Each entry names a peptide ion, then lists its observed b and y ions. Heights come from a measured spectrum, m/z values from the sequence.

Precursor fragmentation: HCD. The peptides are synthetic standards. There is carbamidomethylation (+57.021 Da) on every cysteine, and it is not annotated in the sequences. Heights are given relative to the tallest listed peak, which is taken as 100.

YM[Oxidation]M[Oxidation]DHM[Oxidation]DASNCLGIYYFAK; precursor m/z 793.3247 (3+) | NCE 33
-----
1335.640 = 2 y11
1244.402 = 8 b10
1134.565 = 9 y9
1130.359 = 3 b9
1043.327 = 8 b8
974.535 = 28 y8
972.290 = 3 b7
861.451 = 100 y7
804.429 = 12 y6
710.227 = 3 b5
702.720 = 12 b11^2+
691.345 = 44 y5
622.704 = 17 b10^2+
573.168 = 2 b4
565.683 = 3 b9^2+
528.282 = 29 y4
522.167 = 13 b8^2+
486.648 = 19 b7^2+
365.218 = 34 y3
311.106 = 8 b2
218.150 = 20 y2
147.113 = 17 y1
-----

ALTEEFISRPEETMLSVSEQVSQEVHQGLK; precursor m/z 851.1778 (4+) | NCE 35
-----
1468.739 = 22 y13
1402.685 = 9 b12
1381.707 = 9 y12
1273.642 = 13 b11
1252.664 = 13 y11
1124.606 = 41 y10
1047.547 = 11 b9
1025.537 = 100 y9
996.497 = 8 y26^3+
938.505 = 22 y8
904.460 = 8 y24^3+
891.446 = 8 b8
884.465 = 7 y16^2+
810.447 = 39 y7
752.370 = 7 b13^2+
734.873 = 15 y13^2+
691.357 = 7 y12^2+
691.330 = 7 b6
681.404 = 26 y6
637.325 = 10 b11^2+
626.836 = 8 y11^2+
582.336 = 69 y5
513.272 = 16 y9^2+
445.277 = 27 y4
317.218 = 22 y3
286.176 = 23 b3
260.197 = 14 y2
185.128 = 100 b2
159.113 = 17 y3^2+
147.113 = 43 y1
-----

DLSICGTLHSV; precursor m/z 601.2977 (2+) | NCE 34
-----
973.477 = 30 y9
886.445 = 14 y8
773.361 = 72 y7
613.330 = 31 y6
556.309 = 10 y5
455.261 = 10 y4
443.726 = 3 y8^2+
429.234 = 4 b4
387.184 = 20 y7^2+
342.177 = 59 y3
316.150 = 49 b3
229.118 = 100 b2
205.118 = 20 y2
118.086 = 40 y1
-----

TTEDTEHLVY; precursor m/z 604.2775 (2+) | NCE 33
-----
1026.474 = 9 b9
1005.452 = 29 y8
927.405 = 25 b8
876.410 = 16 y7
814.321 = 37 b7
761.383 = 9 y6
531.293 = 17 y4
447.172 = 5 b4
407.664 = 12 b7^2+
281.150 = 8 y2
203.103 = 81 b2
182.081 = 100 y1
-----